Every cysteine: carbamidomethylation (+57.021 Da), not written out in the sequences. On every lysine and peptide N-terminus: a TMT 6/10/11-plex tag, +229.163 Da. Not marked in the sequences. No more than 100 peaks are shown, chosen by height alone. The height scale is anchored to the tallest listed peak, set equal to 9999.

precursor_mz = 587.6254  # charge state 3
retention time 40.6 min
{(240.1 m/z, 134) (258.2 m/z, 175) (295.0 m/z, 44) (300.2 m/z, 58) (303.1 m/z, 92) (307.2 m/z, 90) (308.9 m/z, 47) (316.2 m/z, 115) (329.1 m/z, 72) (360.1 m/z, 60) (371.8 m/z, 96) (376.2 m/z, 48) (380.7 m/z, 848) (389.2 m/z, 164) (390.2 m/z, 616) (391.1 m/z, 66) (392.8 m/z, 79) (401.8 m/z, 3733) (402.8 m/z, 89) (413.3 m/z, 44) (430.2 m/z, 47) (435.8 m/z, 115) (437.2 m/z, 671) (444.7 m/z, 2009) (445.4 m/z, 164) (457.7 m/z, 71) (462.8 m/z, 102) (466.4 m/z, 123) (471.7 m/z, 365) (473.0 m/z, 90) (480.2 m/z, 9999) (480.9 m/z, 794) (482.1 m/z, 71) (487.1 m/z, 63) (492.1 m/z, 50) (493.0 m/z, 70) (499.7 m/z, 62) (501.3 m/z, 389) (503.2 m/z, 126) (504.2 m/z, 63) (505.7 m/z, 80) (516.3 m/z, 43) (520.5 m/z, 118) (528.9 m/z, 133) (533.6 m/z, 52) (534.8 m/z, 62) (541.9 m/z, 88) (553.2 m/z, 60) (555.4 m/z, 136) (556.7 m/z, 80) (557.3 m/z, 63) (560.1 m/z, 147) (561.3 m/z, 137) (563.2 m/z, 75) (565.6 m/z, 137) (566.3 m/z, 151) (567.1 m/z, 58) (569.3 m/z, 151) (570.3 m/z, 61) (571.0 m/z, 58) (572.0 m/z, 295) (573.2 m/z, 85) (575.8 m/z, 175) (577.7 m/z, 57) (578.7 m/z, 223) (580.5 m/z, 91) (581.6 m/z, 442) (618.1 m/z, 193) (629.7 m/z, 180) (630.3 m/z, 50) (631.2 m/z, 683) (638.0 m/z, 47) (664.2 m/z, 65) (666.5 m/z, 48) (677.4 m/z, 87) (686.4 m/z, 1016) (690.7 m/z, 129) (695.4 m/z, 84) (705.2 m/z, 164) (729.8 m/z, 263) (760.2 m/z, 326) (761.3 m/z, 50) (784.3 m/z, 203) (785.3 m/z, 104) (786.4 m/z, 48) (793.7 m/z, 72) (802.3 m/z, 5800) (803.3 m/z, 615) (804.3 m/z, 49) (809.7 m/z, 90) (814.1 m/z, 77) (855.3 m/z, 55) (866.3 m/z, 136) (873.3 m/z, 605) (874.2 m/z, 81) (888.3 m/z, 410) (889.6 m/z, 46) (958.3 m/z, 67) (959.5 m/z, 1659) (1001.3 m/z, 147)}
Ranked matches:
1. DQSAEQAPSDLSQR	99%
Chemical formula: C68[13C]4H118N21[15N]O29
Precursor error: +0.2 ppm
Matched intensity: 79%
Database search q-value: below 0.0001
Neutral mass: 1759.854 Da
Annotated peaks:
390.2 → y3
802.3 → y7
401.8 → y7^2+
873.3 → y8
437.2 → y8^2+
501.3 → y9^2+
631.2 → b4
760.2 → b5
380.7 → b5^2+
888.3 → b6
444.7 → b6^2+
959.5 → b7
480.2 → b7^2+
572.0 → b9^2+
686.4 → b11^2+
729.8 → b12^2+
784.3 → y7-H2O
581.6 → prec-H2O^3+
391.1 → y3 M+1
761.3 → b5 M+1
785.3 → y7-H2O M+1
803.3 → y7 M+1
874.2 → y8 M+1

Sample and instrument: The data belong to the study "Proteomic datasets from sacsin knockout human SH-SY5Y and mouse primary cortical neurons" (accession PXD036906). The sample derives from Mus musculus. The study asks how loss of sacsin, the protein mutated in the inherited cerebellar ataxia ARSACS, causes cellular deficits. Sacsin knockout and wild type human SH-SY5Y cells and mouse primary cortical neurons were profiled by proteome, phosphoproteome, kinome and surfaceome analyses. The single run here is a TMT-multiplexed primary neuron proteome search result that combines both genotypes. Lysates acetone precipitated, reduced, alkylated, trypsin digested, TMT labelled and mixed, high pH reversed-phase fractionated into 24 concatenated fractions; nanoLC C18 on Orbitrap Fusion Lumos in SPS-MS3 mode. Proteolysis was carried out with trypsin. MS2 fragmentation method: CID. Fragments were measured at unit resolution, so match them within 0.5 m/z.